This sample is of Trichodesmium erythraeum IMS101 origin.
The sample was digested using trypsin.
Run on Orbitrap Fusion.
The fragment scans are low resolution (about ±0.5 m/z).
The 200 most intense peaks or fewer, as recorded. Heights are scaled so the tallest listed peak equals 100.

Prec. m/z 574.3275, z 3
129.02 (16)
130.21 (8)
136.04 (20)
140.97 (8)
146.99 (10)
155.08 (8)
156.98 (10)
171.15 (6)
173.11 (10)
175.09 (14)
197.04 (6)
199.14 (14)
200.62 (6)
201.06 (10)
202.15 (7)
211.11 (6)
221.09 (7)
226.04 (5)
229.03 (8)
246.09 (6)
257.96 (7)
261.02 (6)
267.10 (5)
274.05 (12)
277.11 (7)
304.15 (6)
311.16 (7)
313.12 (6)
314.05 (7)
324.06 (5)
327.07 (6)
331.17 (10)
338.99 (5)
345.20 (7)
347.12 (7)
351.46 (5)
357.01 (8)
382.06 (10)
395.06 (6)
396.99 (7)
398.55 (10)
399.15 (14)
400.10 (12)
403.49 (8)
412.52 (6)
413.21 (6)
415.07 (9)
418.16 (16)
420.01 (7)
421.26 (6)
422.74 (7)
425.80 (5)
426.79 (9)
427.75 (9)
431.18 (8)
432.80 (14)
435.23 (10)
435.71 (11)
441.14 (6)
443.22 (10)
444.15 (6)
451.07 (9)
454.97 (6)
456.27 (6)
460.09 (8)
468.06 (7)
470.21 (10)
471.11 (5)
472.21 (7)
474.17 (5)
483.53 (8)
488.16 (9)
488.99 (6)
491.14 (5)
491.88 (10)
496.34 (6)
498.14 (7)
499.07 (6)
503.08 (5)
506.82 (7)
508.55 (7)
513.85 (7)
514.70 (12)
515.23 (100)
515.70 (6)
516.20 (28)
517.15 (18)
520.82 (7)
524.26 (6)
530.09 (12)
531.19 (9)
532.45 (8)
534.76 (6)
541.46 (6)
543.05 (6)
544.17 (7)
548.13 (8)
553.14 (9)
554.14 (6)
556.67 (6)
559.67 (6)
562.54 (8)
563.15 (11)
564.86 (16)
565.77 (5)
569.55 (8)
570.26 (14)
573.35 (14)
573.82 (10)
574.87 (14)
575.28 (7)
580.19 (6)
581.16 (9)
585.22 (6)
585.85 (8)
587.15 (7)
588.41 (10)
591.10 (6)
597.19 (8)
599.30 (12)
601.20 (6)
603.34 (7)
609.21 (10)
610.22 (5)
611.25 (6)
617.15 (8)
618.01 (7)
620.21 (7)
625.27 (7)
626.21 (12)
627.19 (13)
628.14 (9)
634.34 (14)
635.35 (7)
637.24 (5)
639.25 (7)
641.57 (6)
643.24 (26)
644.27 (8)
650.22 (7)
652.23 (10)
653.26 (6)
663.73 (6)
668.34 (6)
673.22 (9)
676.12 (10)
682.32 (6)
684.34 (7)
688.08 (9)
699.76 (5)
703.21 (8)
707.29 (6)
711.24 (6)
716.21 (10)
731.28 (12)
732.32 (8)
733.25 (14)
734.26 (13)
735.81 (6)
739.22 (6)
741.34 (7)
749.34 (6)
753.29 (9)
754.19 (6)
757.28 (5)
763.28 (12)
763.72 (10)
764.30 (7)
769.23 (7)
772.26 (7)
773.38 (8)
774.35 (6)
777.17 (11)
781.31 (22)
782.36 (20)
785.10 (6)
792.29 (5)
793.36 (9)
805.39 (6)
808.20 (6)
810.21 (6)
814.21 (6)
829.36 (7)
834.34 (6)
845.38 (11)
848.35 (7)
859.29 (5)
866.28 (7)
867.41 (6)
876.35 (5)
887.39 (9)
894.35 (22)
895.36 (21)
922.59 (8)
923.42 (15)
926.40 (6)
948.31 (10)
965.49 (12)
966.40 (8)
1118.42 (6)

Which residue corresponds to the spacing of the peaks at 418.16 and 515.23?
The interval measures 97.07 and matches proline (P), residue mass 97.05.

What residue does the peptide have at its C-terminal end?
Arginine, i.e. R.

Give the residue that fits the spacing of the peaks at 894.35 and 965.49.
Observed 71.14, residue mass 71.04, matched to alanine (A).

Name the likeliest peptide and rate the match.
AASTLHSLIALQPATAR - near certain, 99%

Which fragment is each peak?
156.98 → y1-H2O+
175.09 → y1+
229.03 → y2-NH3+
246.09 → y2+
331.17 → b4+
347.12 → y3+
418.16 → y4+
515.23 → y5+
581.16 → b6+
626.21 → y6-NH3+
643.24 → y6+
644.27 → y6+ iso1
652.23 → b13++
668.34 → b7+
688.08 → b14++
763.28 → b8-H2O+
781.31 → b8+
894.35 → b9+
965.49 → b10+
966.40 → b10+ iso1

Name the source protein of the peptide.
Heavy metal translocating P-type ATPase (Tery_1562, Q115I2), residues 228 to 244.

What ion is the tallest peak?
The ion y5+ accounts for m/z 515.23: the last 5 residues (PATAR), charge 1+.

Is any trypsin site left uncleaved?
None.